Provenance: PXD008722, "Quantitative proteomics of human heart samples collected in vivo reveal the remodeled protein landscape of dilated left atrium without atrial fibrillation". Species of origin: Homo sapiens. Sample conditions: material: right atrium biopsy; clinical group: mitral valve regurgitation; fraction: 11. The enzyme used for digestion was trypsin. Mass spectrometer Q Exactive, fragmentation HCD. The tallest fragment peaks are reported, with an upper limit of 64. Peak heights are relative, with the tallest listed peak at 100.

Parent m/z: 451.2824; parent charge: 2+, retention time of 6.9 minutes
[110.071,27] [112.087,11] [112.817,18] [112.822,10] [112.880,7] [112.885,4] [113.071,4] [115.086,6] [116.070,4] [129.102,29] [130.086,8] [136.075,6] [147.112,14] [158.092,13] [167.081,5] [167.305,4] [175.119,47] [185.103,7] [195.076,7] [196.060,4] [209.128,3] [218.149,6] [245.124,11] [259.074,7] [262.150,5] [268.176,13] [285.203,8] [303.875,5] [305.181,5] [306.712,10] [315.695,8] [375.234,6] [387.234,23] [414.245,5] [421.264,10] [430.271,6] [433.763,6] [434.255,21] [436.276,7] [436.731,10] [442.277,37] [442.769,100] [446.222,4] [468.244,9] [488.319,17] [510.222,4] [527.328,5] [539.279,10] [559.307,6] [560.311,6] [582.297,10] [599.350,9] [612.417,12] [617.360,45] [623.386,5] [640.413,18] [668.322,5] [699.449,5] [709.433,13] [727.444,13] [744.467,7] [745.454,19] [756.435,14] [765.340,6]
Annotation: 112.087 is imm R-NH3, 158.092 is y1-NH3, 175.119 is y1, 245.124 is y2-NH3, 262.150 is y2, 268.176 is b2-NH3, 285.203 is b2, 375.234 is y3, 387.234 is y6++, 414.245 is b3, 442.277 is precursor-H2O++, 442.769 is precursor-NH3++, 488.319 is y4, 527.328 is b4, 599.350 is y5-H2O, 612.417 is a5, 617.360 is y5, 623.386 is b5-NH3, 640.413 is b5, 699.449 is a6, 709.433 is b6-H2O, 727.444 is b6, 756.435 is y6-NH3
Possible sequences:
- KRELISR	0.99
Modified residues: none | Monoisotopic mass: 900.5505 Da | Backbone bonds with an ion: 6 of 6 | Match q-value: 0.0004 | Taxon: Homo sapiens | Measured neutral mass: 900.550 Da